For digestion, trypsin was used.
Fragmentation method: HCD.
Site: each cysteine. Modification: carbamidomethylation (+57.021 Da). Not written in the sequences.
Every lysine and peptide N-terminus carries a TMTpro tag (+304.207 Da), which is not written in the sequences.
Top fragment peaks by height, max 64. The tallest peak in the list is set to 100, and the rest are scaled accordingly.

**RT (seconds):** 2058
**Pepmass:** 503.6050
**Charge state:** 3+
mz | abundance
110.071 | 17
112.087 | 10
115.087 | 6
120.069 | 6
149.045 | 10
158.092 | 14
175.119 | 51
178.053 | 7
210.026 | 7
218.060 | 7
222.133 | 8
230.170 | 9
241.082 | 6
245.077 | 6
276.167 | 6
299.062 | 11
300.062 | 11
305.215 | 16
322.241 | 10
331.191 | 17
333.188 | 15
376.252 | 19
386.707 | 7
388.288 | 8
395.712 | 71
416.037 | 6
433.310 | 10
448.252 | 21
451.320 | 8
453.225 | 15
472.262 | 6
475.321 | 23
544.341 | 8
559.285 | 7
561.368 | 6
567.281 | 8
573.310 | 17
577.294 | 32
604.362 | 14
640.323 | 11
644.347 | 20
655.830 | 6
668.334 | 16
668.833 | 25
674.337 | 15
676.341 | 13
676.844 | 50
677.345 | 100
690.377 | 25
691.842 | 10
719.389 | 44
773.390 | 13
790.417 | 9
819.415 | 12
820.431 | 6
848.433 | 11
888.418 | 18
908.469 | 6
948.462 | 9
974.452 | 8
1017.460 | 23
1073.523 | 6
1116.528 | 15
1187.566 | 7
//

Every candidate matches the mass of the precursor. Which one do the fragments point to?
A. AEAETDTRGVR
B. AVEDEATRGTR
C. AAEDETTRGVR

AVEDEATRGTR, choice B. How many b and y ions does each candidate match? 3 for A, 13 for B and 3 for C.

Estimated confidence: 99%
Matched peaks:
395.712 y7++
175.119 y1
719.389 b4
475.321 b2
1017.460 y9-NH3
644.347 y6-NH3
376.252 b1
888.418 y8-NH3
573.310 y5-NH3
331.191 y6++
305.215 intact tag
333.188 y3
1116.528 y10-NH3
453.225 y8++
158.092 y1-NH3
604.362 b3
773.390 y7-NH3
848.433 b5
112.087 imm(R-NH3)
790.417 y7
567.281 y10++
386.707 y7-H2O++
276.167 y2
472.262 y4-NH3
245.077 int ED